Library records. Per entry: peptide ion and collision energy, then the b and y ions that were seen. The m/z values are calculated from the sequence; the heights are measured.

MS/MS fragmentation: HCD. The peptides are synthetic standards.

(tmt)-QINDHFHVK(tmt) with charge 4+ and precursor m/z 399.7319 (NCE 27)
120.08	13	F immonium
238.18	5	y2++
299.51	9	y5+++
306.71	9	y3++
337.86	7	y6+++
358.23	59	b1+
374.53	5	b7+++
376.28	100	y1+
380.24	18	y4++
407.55	4	b8+++
419.22	12	b5++
448.77	19	y5++
471.31	15	b2+
475.34	28	y2+
492.76	10	b6++
506.28	22	y6++
561.29	23	b7++
563.30	29	y7++
585.36	8	b3+
612.40	14	y3+
619.85	4	y8++
700.38	13	b4+
759.47	4	y4+
984.51	5	b6+

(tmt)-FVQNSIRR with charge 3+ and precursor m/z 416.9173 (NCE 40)
166.11	2	y2++
175.12	100	y1+
222.66	4	y3++
266.17	3	y4++
323.19	2	y5++
331.22	4	y2+
377.24	100	b1+
387.22	4	y6++
436.76	9	y7++
444.30	2	y3+
476.31	46	b2+
531.34	3	y4+
537.82	2	b7++
604.37	17	b3+
645.38	3	y5+
718.41	6	b4+
773.44	3	y6+
805.44	3	b5+
872.51	2	y7+

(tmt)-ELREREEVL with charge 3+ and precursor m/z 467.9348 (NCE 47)
132.10	40	y1+
231.17	10	y2+
314.70	29	b3++
359.21	100	b1+
360.21	15	y3+
379.22	16	b4++
457.27	4	b5++
465.75	14	y7++
472.30	24	b2+
521.80	5	b6++
522.30	13	y8++
645.36	3	y5+
757.44	8	b4+
774.40	3	y6+

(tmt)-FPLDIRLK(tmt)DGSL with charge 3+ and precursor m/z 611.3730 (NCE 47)
132.10	5	y1+
219.13	4	y2+
377.24	100	b1+
474.29	11	b2+
486.30	4	b6++
509.32	45	y7++
565.86	39	y8++
587.38	14	b3+
702.40	60	b4+
728.44	5	y11++
748.44	11	y5+
815.49	3	b5+
861.52	14	y6+
1084.67	1	b7+
1130.71	2	y8+
1245.74	2	y9+

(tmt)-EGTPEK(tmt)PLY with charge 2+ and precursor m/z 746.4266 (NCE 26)
359.21	32	b1+
392.22	11	y3+
416.23	10	b2+
517.28	61	b3+
550.82	100	b6++
599.35	10	b7++
655.89	89	b8++
743.38	40	b5+
749.48	40	y4+
975.57	83	y6+
1076.62	10	y7+
1100.64	23	b6+
1133.64	24	y8+

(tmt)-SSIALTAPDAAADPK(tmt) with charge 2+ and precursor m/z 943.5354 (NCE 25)
317.20	2	b1+
376.28	1	y1+
404.23	2	b2+
473.33	100	y2+
517.32	5	b3+
588.36	10	y3+
659.39	2	y4+
701.44	10	b5+
730.43	1	y5+
801.47	5	y6+
802.49	11	b6+
873.52	16	b7+
1013.55	12	y8+
1084.58	4	y9+
1085.60	6	b9+
1156.64	1	b10+
1185.63	4	y10+
1227.68	1	b11+
1298.72	3	y11+
1369.75	2	y12+
1413.74	28	b13+

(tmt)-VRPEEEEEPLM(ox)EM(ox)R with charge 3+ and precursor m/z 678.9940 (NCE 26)
175.12	14	y1+
243.17	5	b2++
322.15	32	y2+
356.22	14	b4++
404.69	23	y6++
420.74	23	b5++
485.26	27	b6++
549.79	36	b7++
614.31	100	b8++
662.83	9	b9++
719.37	27	b10++
792.89	18	b11++
808.37	27	y6+
857.41	50	b12++
930.93	5	b13++
937.41	9	y7+
1066.45	5	y8+
1227.61	9	b8+